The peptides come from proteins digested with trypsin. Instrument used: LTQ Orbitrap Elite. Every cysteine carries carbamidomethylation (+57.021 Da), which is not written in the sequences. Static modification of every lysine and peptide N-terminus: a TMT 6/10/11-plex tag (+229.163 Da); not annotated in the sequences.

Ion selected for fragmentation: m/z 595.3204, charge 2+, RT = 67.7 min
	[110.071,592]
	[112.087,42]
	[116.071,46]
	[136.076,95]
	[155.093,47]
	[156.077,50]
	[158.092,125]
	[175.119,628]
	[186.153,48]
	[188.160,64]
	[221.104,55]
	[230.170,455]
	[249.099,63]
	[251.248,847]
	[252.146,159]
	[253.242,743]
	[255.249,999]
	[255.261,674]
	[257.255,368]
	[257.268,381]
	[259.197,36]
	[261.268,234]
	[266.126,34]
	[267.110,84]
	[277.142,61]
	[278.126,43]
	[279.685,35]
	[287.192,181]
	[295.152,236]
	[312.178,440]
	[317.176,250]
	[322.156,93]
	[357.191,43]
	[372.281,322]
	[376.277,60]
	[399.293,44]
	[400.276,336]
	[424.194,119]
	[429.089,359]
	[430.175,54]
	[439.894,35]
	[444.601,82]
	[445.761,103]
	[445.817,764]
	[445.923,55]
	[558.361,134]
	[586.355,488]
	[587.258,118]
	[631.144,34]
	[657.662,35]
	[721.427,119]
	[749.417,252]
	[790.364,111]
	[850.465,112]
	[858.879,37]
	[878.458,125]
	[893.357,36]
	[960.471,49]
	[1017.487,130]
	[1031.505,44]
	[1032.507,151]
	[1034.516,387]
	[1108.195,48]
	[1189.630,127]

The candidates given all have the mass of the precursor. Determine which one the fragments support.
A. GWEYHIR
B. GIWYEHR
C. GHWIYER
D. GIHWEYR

(B)

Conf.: 99%
Peak identities: 110.071 -> imm. H; 112.087 -> imm. R-NH3; 136.076 -> imm. Y; 158.092 -> y1-NH3; 175.119 -> y1; 230.170 -> whole tag; 259.197 -> a1; 287.192 -> b1; 295.152 -> y2-NH3; 312.178 -> y2; 372.281 -> a2; 400.276 -> b2; 424.194 -> y3-NH3; 430.175 -> int(YEH); 558.361 -> a3; 586.355 -> b3; 587.258 -> y4-NH3; 721.427 -> a4; 749.417 -> b4; 790.364 -> y5; 850.465 -> a5; 878.458 -> b5; 1189.630 -> prec